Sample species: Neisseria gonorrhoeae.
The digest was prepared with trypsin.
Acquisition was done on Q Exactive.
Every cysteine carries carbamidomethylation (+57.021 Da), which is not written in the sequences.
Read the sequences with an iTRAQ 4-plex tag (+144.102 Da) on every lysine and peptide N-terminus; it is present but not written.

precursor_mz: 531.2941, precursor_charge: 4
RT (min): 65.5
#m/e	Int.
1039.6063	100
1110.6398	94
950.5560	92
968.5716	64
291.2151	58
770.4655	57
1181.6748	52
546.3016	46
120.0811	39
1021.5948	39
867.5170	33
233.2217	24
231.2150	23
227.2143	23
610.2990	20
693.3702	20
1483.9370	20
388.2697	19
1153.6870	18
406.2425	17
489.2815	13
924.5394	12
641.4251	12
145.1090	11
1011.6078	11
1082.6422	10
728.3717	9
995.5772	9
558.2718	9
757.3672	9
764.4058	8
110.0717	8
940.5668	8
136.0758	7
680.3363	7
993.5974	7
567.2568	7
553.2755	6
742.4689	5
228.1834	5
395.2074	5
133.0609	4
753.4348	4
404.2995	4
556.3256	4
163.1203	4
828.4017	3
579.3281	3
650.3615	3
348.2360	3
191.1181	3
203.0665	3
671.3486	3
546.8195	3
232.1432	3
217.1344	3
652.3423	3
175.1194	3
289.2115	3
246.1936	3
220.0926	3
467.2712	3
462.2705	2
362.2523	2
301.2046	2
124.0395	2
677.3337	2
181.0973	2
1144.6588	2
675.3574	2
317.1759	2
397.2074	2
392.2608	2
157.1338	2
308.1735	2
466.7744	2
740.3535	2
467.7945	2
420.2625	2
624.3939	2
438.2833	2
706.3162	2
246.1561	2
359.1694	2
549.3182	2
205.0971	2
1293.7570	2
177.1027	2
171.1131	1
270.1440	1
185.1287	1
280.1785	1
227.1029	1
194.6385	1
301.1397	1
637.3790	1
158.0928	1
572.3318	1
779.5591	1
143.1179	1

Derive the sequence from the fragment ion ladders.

The precursor has m/z 531.2941 and charge 4+, which gives a neutral mass of 2121.147 Da.

y series, read from the C-terminus, starting from water plus a proton (19.018):
y1 291.2151: +272.1973 = K(+144.10)
y2 406.2425: +115.0274 = D
y3 553.2755: +147.0330 = M(+15.99)
y4 610.2990: +57.0235 = G
y5 757.3672: +147.0682 = F
y6 828.4017: +71.0345 = A
From: last y ion; to: whole peptide (MH+); difference: 1293.75 = an unresolved gap

From the N-terminus, the b series, with one proton (1.007) as its origin:
b? 641.4251: +640.4178 = an unresolved gap
b? 770.4655: +129.0404 = E
b? 867.5170: +97.0515 = P
b? 968.5716: +101.0546 = T
b? 1039.6063: +71.0347 = A
b? 1110.6398: +71.0335 = A
b? 1181.6748: +71.0350 = A

The complement of y 828.4017 lies 113.09 from b 1181.6748: L/I

From these steps alone: <640.4178>EPTAAALAFGM[Oxidation]DK. L = Leu or Ile.

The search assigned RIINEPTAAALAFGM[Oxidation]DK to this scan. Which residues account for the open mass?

- [iTRAQ4plex]-RIIN: calculated 640.414, observed 640.4178
Its calculated mass is 2121.150 Da, and the precursor gives 2121.147.

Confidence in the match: almost certain, 99%
Assignments: b8 = 1039.6063, b9 = 1110.6398, b7-H2O = 950.5560, b7 = 968.5716, y1 = 291.2151, b5 = 770.4655, b10 = 1181.6748, y4-CH4SO = 546.3016, imm F = 120.0811, b8-H2O = 1021.5948, b6 = 867.5170, y4 = 610.2990, y5-CH4SO = 693.3702, a10 = 1153.6870, y2 = 406.2425, y3-CH4SO = 489.2815, b4 = 641.4251, intact tag = 145.1090, a8 = 1011.6078, a9 = 1082.6422, y5 = 757.3672, y6-CH4SO = 764.4058, a7 = 940.5668, y3 = 553.2755, a5 = 742.4689, b5-NH3 = 753.4348, y6 = 828.4017, b9-H2O^2+ = 546.8195, int(AL-CO) = 157.1338, b4-NH3 = 624.3939, int(FG) = 205.0971, int(FG-CO) = 177.1027, int(PTA) = 270.1440, int(AL) = 185.1287, int(EP) = 227.1029